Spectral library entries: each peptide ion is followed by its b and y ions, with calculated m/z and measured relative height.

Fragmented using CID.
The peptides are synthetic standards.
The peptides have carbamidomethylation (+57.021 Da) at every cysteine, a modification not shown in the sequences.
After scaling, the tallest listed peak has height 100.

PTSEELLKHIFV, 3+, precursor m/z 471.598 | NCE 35
199.108:5 (b2) / 258.152:2 (y4++) / 265.155:27 (y2) / 322.200:3 (y5++) / 378.239:8 (y3)
378.742:12 (y6++) / 415.182:17 (b4) / 435.284:12 (y7++) / 449.748:24 (b8++) / 499.805:3 (y8++)
515.298:2 (y4) / 518.277:44 (b9++) / 544.225:15 (b5) / 574.819:100 (b10++) / 607.843:37 (y10++)
643.393:7 (y5) / 648.353:54 (b11++) / 657.309:32 (b6) / 658.366:44 (y11++) / 756.477:7 (y6)
770.393:5 (b7)

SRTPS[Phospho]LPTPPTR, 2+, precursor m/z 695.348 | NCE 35
244.140:5 (b2) / 276.167:6 (y2) / 345.188:15 (b3) / 361.665:2 (b6++) / 373.219:4 (y3)
391.232:2 (y7++) / 410.192:3 (b7++) / 442.241:7 (b4) / 460.716:3 (b8++) / 470.272:28 (y4)
474.731:2 (y8++) / 509.242:8 (b9++) / 523.258:9 (y9++) / 557.768:12 (b10++) / 571.320:7 (y5)
608.292:12 (b11++) / 609.239:10 (b5) / 651.832:44 (y11++) / 668.373:100 (y6) / 722.323:7 (b6)
781.457:19 (y7) / 819.376:4 (b7) / 920.424:16 (b8) / 948.455:10 (y8) / 1017.477:3 (b9)
1045.508:13 (y9) / 1114.529:4 (b10) / 1146.555:4 (y10) / 1215.577:3 (b11)

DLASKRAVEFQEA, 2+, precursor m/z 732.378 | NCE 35
300.155:4 (b3) / 347.156:7 (y3) / 387.187:25 (b4) / 421.248:2 (b8++) / 475.241:2 (y8++)
485.769:7 (b9++) / 494.225:12 (y4) / 515.282:2 (b5) / 539.288:4 (y9++) / 559.304:9 (b10++)
582.804:16 (y10++) / 618.323:2 (y11++) / 623.267:51 (y5) / 671.383:16 (b6) / 674.865:14 (y12++)
687.854:100 (b12++) / 742.421:33 (b7) / 841.489:75 (b8) / 949.474:23 (y8) / 970.532:91 (b9)
1077.569:11 (y9) / 1117.600:44 (b10) / 1164.601:7 (y10) / 1245.659:12 (b11)

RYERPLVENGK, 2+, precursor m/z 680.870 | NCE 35
449.214:38 (b3) / 457.764:15 (b7++) / 522.285:77 (b8++) / 546.288:15 (y5) / 579.307:23 (b9++)
602.820:15 (y10++) / 605.315:31 (b4) / 607.817:100 (b10++) / 659.372:54 (y6) / 756.425:38 (y7)
912.526:31 (y8) / 1043.563:8 (b8) / 1204.632:15 (y10)

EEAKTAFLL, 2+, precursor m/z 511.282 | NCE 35
245.186:100 (y2) / 259.092:7 (b2) / 392.254:61 (y3) / 445.735:64 (b8++) / 463.292:11 (y4)
564.339:43 (y5) / 630.309:7 (b6) / 692.434:14 (y6) / 763.471:32 (y7) / 777.378:18 (b7)
890.462:32 (b8)

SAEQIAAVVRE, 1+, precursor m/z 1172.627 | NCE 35
403.230:2 (y3) / 416.178:3 (b4) / 502.298:2 (y4) / 529.262:5 (b5) / 573.336:6 (y5)
600.299:6 (b6) / 644.373:5 (y6) / 671.336:15 (b7) / 757.457:8 (y7) / 770.404:20 (b8)
869.473:8 (b9) / 885.515:100 (y8) / 1014.558:8 (y9) / 1025.574:69 (b10) / 1085.595:3 (y10)

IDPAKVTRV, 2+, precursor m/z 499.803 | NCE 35
229.118:1 (b2) / 301.703:2 (y5++) / 337.221:1 (y6++) / 375.235:2 (y3) / 385.748:100 (y7++)
397.208:1 (b4) / 441.264:3 (b8++) / 443.261:6 (y8++) / 474.303:6 (y4) / 602.398:5 (y5)
673.436:2 (y6) / 770.488:5 (y7)

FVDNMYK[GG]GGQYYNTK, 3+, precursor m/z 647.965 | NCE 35
247.144:5 (b2) / 248.160:1 (y2) / 362.171:4 (b3) / 408.698:1 (y6++) / 465.719:1 (y8++)
476.214:1 (b4) / 506.731:1 (b7++) / 525.267:6 (y4) / 586.788:9 (y9++) / 607.254:4 (b5)
627.782:2 (b10++) / 668.320:17 (y10++) / 688.330:10 (y5) / 709.314:2 (b11++) / 733.840:6 (y11++)
770.318:3 (b6) / 790.846:6 (b12++) / 816.389:3 (y6) / 848.375:100 (y13++) / 873.410:3 (y7)
897.909:6 (y14++) / 898.391:2 (b14++) / 930.432:14 (y8) / 1012.456:1 (b7) / 1172.569:1 (y9)

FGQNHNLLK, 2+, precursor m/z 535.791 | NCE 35
205.097:6 (b2) / 260.197:18 (y2) / 292.632:2 (b5++) / 333.156:8 (b3) / 369.716:5 (y6++)
373.281:13 (y3) / 406.196:8 (b7++) / 433.746:15 (y7++) / 447.199:10 (b4) / 462.738:66 (b8++)
487.324:35 (y4) / 584.258:21 (b5) / 624.383:27 (y5) / 698.300:11 (b6) / 738.426:42 (y6)
811.385:40 (b7) / 866.484:6 (y7) / 923.506:6 (y8) / 924.469:100 (b8)

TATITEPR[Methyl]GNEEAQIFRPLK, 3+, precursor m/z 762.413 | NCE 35
274.140:2 (b3) / 357.250:2 (y3) / 387.224:2 (b4) / 442.745:2 (b8++) / 451.285:1 (y7++)
486.803:4 (y8++) / 488.271:1 (b5) / 513.351:3 (y4) / 551.324:3 (y9++) / 615.846:1 (y10++)
617.314:3 (b6) / 657.320:2 (b12++) / 660.419:16 (y5) / 692.839:3 (b13++) / 701.378:3 (y12++)
714.367:3 (b7) / 756.868:2 (b14++) / 773.503:9 (y6) / 786.436:1 (y13++) / 813.410:2 (b15++)
834.963:51 (y14++) / 884.484:2 (b8) / 886.944:4 (b16++) / 899.484:17 (y15++) / 901.562:8 (y7)
941.505:6 (b9) / 950.008:100 (y16++) / 964.995:12 (b17++) / 972.599:4 (y8) / 1006.550:38 (y17++)
1055.548:2 (b10) / 1057.074:60 (y18++) / 1070.063:12 (b19++) / 1092.592:2 (y19++) / 1101.641:2 (y9)
1184.591:2 (b11) / 1313.633:2 (b12)

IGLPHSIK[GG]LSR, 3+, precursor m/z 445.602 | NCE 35
171.113:7 (b2) / 175.119:1 (y1) / 262.151:3 (y2) / 284.197:6 (b3) / 309.190:1 (y4++)
359.716:2 (b7++) / 365.732:1 (y5++) / 375.235:5 (y3) / 381.250:1 (b4) / 409.248:6 (y6++)
477.778:12 (y7++) / 480.785:4 (b8++) / 518.309:4 (b5) / 526.304:89 (y8++) / 537.327:4 (b9++)
582.846:40 (y9++) / 605.341:1 (b6) / 611.357:100 (y10++) / 617.373:4 (y4) / 817.489:3 (y6)

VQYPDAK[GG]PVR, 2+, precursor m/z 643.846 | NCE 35
228.134:25 (b2) / 371.240:18 (y3) / 391.198:28 (b3) / 400.225:2 (y6++) / 448.751:11 (y7++)
530.283:99 (y8++) / 556.790:1 (b9++) / 594.312:5 (y9++) / 603.277:5 (b5) / 613.378:9 (y4)
674.314:4 (b6) / 684.415:9 (y5) / 799.442:3 (y6) / 896.495:100 (y7) / 916.452:12 (b7)
1059.558:42 (y8) / 1112.573:9 (b9)